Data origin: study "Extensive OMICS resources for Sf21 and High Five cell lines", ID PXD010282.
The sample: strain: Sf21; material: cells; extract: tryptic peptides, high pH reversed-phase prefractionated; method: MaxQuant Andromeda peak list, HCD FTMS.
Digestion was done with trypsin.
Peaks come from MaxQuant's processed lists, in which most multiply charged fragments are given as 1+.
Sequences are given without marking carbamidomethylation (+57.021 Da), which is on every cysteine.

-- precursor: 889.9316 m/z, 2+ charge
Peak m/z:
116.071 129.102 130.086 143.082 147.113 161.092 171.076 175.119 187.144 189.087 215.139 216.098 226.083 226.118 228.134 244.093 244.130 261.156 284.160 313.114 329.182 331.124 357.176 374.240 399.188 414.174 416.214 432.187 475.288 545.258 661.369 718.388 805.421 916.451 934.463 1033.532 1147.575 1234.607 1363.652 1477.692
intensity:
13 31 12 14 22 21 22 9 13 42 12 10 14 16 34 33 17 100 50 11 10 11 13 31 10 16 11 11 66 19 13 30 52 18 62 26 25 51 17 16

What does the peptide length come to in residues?
The peptide has 16 residues.

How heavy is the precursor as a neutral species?
In daltons, 1777.849, from (m/z − 1.00728) × 2.

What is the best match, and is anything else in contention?
1. STLNESNVESGWTINK - high, 99%

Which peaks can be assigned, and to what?
129.102 y1-H2O+
130.086 y1-NH3+
147.113 y1+
161.092 a2+
171.076 b2-H2O+
187.144 internal TL-CO
189.087 b2+
215.139 internal TL
216.098 internal NE-CO
226.083 internal NE-H2O
228.134 internal LN
244.093 internal NE
244.130 y2-NH3+
261.156 y2+
284.160 b3-H2O+
313.114 internal NES-H2O
329.182 internal TLN
331.124 internal NES
357.176 internal LNE
374.240 y3+
399.188 b4-NH3+
416.214 b4+
432.187 internal SGWT
475.288 y4+
545.258 b5+
661.369 y5+
718.388 y6+
805.421 y7+
916.451 y8-H2O+
934.463 y8+
1033.532 y9+
1147.575 y10+
1234.607 y11+
1363.652 y12+
1477.692 y13+

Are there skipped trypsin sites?
Missed sites: 0.